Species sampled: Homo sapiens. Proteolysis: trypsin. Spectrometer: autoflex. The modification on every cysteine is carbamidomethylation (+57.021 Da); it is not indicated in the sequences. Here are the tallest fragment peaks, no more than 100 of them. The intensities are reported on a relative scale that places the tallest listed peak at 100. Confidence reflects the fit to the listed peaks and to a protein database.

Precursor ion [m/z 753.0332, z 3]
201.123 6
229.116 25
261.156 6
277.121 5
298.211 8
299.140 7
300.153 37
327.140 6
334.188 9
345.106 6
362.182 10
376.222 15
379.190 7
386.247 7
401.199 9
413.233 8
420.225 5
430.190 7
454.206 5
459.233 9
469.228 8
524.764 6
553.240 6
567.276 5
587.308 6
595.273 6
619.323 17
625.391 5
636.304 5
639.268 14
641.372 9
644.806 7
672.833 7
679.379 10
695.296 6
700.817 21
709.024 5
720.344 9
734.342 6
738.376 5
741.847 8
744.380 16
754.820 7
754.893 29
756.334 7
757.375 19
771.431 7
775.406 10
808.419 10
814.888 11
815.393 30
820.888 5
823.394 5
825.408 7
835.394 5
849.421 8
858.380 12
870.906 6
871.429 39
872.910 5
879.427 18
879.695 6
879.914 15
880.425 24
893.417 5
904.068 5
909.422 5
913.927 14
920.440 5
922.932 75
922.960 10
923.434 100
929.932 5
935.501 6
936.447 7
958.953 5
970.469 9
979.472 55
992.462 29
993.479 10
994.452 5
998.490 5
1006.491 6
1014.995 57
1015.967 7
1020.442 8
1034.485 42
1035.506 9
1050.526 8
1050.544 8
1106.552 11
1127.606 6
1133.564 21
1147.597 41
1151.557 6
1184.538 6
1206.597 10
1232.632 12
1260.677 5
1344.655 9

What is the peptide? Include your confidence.
#1 DLALSEGDIHTLGCGVAQCLK | very high

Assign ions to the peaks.
mz,ion
201.123,a2
229.116,b2
298.211,LAL internal
300.153,b3
401.199,ALSE internal
413.233,b4
420.225,y3
619.323,y5
741.847,b14 2+
775.406,y7
814.888,y15 2+
870.906,y16-NH3 2+
879.427,y16 2+
913.927,y17-H2O 2+
922.932,y17 2+
923.434,y17 2+ 13C
970.469,y18-H2O 2+
979.472,y18 2+
992.462,y9
1006.491,y19-NH3 2+
1014.995,y19 2+
1206.597,y11

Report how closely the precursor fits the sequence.
Taking 753.0366 as the calculated m/z, the error equals -4.5 ppm.

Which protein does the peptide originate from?
Integrin alpha-V (ITGAV, P06756), residues 891 to 911.

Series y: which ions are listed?
y3, y5, y7, y9, y11, y15, y16, y17, y18 and y19.

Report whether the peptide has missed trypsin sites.
No missed cleavages.